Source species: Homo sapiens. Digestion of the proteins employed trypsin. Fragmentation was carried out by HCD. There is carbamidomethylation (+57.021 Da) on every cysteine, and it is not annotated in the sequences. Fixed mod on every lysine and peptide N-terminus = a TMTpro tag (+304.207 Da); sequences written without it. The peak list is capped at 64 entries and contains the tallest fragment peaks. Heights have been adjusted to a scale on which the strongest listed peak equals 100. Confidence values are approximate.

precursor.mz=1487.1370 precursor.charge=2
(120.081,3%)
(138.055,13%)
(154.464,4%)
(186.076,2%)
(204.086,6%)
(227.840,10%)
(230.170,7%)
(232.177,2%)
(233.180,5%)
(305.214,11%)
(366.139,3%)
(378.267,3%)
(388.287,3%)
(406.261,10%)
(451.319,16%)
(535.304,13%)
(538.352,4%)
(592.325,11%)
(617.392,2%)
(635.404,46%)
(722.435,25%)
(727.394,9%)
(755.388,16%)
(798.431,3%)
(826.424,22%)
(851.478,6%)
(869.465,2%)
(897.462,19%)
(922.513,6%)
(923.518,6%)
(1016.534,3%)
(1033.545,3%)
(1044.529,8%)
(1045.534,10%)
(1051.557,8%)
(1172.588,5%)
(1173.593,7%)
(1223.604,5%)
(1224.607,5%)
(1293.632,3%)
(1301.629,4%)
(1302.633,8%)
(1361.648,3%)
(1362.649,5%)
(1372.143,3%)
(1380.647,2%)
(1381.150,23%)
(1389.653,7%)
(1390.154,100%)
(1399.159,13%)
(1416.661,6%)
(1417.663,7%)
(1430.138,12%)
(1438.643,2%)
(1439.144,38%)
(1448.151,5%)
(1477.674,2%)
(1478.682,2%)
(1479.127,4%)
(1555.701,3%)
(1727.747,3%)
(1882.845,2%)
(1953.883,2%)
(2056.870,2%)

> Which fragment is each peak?
120.081 imm. F; 305.214 tag ion; 378.267 a1; 406.261 b1; 451.319 y1; 535.304 b2; 538.352 y2; 592.325 b3; 617.392 y3-H2O; 635.404 y3; 722.435 y4; 727.394 a4; 755.388 b4; 798.431 a5; 826.424 b5; 851.478 y5; 869.465 a6; 897.462 b6; 922.513 y6; 923.518 y6+i; 1016.534 a7; 1033.545 y7-H2O; 1044.529 b7; 1045.534 b7+i; 1051.557 y7; 1172.588 b8; 1173.593 b8+i; 1223.604 y9; 1224.607 y9+i; 1301.629 b9; 1416.661 b10; 1417.663 b10+i

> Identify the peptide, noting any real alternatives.
TEGYAAFQEDS(ph)S(ph)GDEAESPSK (confident)

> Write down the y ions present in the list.
y1, y2, y3, y4, y5, y6, y7 and y9.